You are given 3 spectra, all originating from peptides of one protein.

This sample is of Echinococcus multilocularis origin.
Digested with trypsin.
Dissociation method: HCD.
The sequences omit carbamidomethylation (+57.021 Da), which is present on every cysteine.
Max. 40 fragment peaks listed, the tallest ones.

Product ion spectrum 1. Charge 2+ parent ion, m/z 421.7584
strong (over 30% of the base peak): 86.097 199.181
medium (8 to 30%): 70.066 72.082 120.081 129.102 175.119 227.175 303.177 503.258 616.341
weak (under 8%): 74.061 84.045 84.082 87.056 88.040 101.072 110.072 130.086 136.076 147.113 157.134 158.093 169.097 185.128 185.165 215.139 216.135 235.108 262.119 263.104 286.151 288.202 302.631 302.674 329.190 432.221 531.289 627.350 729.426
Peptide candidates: {"LLIAEQR": "99%"}
Ion assignments: 175.12 = y1, 303.18 = y2, 432.22 = y3, 503.26 = y4, 616.34 = y5, 729.43 = y6, 227.18 = b2, 158.09 = y1-NH3, 286.15 = y2-NH3, 199.18 = a2, 157.13 = internal-IA-CO, 185.13 = internal-IA, 84.05 = imm E-H2O, 86.10 = imm L/I, 101.07 = imm Q

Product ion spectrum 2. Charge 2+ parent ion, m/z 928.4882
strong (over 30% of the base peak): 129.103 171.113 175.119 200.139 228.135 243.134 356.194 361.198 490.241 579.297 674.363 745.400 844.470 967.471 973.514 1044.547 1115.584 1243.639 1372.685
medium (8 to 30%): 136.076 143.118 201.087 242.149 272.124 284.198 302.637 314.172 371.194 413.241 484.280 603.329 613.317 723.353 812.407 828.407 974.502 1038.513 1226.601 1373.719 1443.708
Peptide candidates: {"AVIEAEQAAEVAAIEWR": "90%"}
Ion assignments: 175.12 = y1, 361.20 = y2, 490.24 = y3, 603.33 = y4, 674.36 = y5, 745.40 = y6, 844.47 = y7, 973.51 = y8, 1044.55 = y9, 1115.58 = y10, 1243.64 = y11, 1372.69 = y12, 1443.71 = y13, 171.11 = b2, 284.20 = b3, 413.24 = b4, 484.28 = b5, 613.32 = b6, 812.41 = b8, 143.12 = a2, 201.09 = internal-EA, 242.15 = internal-VAA, 243.13 = internal-IE, 272.12 = internal-AAE, 314.17 = internal-IEA, 371.19 = internal-AAEV

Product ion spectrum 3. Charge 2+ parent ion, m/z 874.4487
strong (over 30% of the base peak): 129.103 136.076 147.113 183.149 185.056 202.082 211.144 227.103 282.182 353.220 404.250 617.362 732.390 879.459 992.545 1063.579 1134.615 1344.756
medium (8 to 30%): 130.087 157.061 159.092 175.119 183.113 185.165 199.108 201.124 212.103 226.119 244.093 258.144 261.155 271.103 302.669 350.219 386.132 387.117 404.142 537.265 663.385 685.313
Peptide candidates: {"SNSDPLAALFDNVGSLK": "99%"}
Ion assignments: 147.11 = y1, 404.25 = y4, 617.36 = y6, 732.39 = y7, 879.46 = y8, 992.55 = y9, 1063.58 = y10, 1134.62 = y11, 1344.76 = y13, 202.08 = b2, 404.14 = b4, 685.31 = b7, 129.10 = y1-H2O, 130.09 = y1-NH3, 185.06 = b2-NH3, 271.10 = b3-H2O, 386.13 = b4-H2O, 387.12 = b4-NH3, 183.11 = internal-SL-H2O, 183.15 = internal-PL-CO, 201.12 = internal-SL, 211.14 = internal-PL, 258.14 = internal-GSL, 282.18 = internal-PLA, 353.22 = internal-PLAA

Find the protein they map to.
Erlin 1 (EmuJ_000930000, A0A068Y9Z1).

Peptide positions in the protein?
LLIAEQR (196-202), AVIEAEQAAEVAAIEWR (217-233), SNSDPLAALFDNVGSLK (322-338).

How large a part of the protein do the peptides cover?
They cover 41 of 379 residues (11%).